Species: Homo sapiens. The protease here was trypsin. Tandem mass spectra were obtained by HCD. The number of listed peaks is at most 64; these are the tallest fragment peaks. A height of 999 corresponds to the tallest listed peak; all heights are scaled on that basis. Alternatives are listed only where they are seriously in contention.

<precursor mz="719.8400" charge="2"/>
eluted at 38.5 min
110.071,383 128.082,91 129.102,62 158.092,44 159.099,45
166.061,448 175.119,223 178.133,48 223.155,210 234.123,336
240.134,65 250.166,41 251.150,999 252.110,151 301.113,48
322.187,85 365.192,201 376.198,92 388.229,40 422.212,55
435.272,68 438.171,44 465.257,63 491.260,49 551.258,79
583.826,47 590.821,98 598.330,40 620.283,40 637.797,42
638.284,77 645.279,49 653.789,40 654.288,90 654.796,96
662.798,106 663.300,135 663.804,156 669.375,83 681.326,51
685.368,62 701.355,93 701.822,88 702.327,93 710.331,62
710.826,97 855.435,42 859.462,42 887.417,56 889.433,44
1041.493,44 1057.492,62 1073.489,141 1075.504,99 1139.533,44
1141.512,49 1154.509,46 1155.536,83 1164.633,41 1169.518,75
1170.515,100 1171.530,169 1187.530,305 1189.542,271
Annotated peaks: 110.071: imm(H), 158.092: y1-NH3, 175.119: y1, 223.155: a2, 251.150: b2, 252.110: HN internal, 301.113: NGE internal, 322.187: y2, 365.192: b3, 422.212: b4, 435.272: y3, 438.171: HNGE internal, 551.258: b5, 598.330: y4, 620.283: b6-H2O, 638.284: b6, 654.288: y11-NH3++, 654.796: y11-NH3++ isotope, 662.798: y11++, 663.300: y11++ isotope, 663.804: y11++ 2nd isotope, 669.375: y5, 710.826: precursor-NH3++, 1073.489: y9, 1169.518: y10-H2O, 1170.515: y10-NH3, 1187.530: y10
First choice: IHNGESMAYLFR selected as M+1, 90%
Modified residues: none
Matched intensity: 56%
Taxon: Homo sapiens
Measured neutral mass: 1437.665 Da (M+1 peak)